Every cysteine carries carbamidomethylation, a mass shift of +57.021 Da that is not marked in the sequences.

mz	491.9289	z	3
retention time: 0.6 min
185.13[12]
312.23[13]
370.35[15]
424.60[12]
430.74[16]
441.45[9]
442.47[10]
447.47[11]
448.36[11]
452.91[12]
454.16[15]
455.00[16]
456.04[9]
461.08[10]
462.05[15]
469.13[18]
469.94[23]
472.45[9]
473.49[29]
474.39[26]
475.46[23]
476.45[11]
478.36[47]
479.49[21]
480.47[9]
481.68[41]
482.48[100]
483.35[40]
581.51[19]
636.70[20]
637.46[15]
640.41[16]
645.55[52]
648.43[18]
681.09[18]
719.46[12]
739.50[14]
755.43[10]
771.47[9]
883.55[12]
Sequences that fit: {"LAQQEGQAGIPHPK": "99%"}
Mods: none | Chemical formula: C64H104N20O20 | Calculated monoisotopic mass: 1472.7736 Da | Cleavages seen: 9 of 13 | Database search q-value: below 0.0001 | Observed mass: 1472.765 Da | Stretches of unproven order: G6-Q7, P11-K14
Explained peaks: 185.13 b2 | 430.74 y12(3+) | 441.45 b4 | 442.47 b9(2+) | 452.91 y9(2+) | 478.36 y4 | 581.51 y11(2+) | 645.55 y12(2+) | 648.43 y6 | 681.09 y13(2+) | 719.46 y7 | 755.43 b7 | 883.55 b9

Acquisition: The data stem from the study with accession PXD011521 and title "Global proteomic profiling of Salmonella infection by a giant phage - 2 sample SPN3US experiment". The study profiles the proteome of Salmonella enterica serovar Typhimurium cells infected with the giant phage SPN3US. It compares them with an uninfected culture at 20 minutes post infection. Each sample's gel lane was cut into six slices that were analysed separately. The protease used was trypsin. Data were collected on LTQ Orbitrap Velos. Fragment m/z values are accurate only to about 0.5.